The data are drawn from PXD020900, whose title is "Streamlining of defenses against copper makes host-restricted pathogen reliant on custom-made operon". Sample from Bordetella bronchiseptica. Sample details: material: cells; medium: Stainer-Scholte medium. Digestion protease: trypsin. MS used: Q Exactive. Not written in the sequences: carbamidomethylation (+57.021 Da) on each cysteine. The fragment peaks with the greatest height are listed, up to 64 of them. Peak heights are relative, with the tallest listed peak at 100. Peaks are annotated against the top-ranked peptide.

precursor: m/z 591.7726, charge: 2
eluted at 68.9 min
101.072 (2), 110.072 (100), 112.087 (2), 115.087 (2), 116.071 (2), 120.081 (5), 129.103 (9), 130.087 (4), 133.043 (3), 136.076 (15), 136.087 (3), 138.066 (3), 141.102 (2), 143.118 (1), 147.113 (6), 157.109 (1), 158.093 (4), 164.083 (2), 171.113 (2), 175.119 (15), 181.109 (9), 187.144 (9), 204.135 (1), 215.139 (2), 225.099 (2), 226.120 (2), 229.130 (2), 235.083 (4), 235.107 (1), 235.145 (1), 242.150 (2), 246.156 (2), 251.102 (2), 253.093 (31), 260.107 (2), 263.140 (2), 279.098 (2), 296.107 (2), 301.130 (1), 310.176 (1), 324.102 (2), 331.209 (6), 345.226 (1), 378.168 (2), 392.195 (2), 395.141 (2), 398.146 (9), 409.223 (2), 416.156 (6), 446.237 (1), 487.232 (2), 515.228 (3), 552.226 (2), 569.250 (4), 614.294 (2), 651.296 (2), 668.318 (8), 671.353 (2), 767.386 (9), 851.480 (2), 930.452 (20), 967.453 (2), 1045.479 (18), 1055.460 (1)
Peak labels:
m/z 175.119: y1 +R
m/z 246.156: y2 +A
m/z 409.223: y3 +Y
m/z 569.250: y4 +C
m/z 668.318: y5 +V
m/z 767.386: y6 +V
m/z 930.452: y7 +Y
m/z 1045.479: y8 +D
m/z 253.093: b2 +HD
m/z 416.156: b3 +Y
m/z 515.228: b4 +V
m/z 614.294: b5 +V
m/z 157.109: y1-H2O
m/z 158.093: y1-NH3
m/z 229.130: y2-NH3
m/z 392.195: y3-NH3
m/z 552.226: y4-NH3
m/z 651.296: y5-NH3
m/z 235.083: b2-H2O
m/z 398.146: b3-H2O
m/z 225.099: a2
m/z 487.232: a4
m/z 235.107: int. YA
m/z 235.145: int. YV-CO
m/z 251.102: int. DY-CO
m/z 260.107: int. VC
m/z 263.140: int. YV
m/z 279.098: int. DY
m/z 296.107: int. CY-CO
m/z 324.102: int. CY
m/z 378.168: int. DYV
m/z 395.141: int. CYA
m/z 110.072: immonium H
m/z 112.087: immonium R-NH3
m/z 133.043: immonium C(cam)
m/z 136.076: immonium Y
Putative peptide: HDYVVCYAR (0.99)
Mods: only the fixed ones
Molecular formula: C52H75N15O15S
Precursor error: +1.6 ppm
Share of listed intensity explained: 77%
Observed mass: 1181.531 Da
Order not fixed by the main ion series: none